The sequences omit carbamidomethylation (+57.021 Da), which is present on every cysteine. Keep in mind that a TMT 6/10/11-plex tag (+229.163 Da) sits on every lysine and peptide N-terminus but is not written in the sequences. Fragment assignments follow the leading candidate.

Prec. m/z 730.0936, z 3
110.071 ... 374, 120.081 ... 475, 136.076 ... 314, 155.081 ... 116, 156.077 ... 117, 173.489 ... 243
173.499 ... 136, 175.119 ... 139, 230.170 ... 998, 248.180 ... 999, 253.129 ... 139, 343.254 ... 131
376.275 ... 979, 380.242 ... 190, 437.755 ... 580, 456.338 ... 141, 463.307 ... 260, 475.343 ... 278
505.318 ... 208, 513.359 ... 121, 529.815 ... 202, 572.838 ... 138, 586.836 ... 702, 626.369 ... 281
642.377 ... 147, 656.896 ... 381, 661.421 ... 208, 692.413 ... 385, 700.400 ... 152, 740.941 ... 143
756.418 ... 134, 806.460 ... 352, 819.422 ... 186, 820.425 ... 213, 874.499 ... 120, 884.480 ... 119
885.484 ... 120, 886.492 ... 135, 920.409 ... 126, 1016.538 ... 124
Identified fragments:
376.275 y1
475.343 y2
661.421 y3
380.242 b3^2
874.499 b4
437.755 b4^2
529.815 b6^2
586.836 b7^2
700.400 b9^2
886.492 y5-NH3
230.170 cleaved tag
Ranked matches:
1. KGDDLANINQWVK - confident, 99%
Theoretical neutral mass: 2187.2620 Da | Mass error: -1.4 ppm | Matched intensity: 40% | Bond coverage: 8 of 12 | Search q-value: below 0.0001 | Neutral mass: 2187.259 Da

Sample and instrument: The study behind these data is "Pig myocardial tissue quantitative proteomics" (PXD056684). Sample species: Sus scrofa domesticus. Sample conditions: strain: Large White; material: myocardial tissue. Enzyme used for proteolysis: trypsin. Instrument used: Orbitrap Fusion. Fragmentation used: HCD.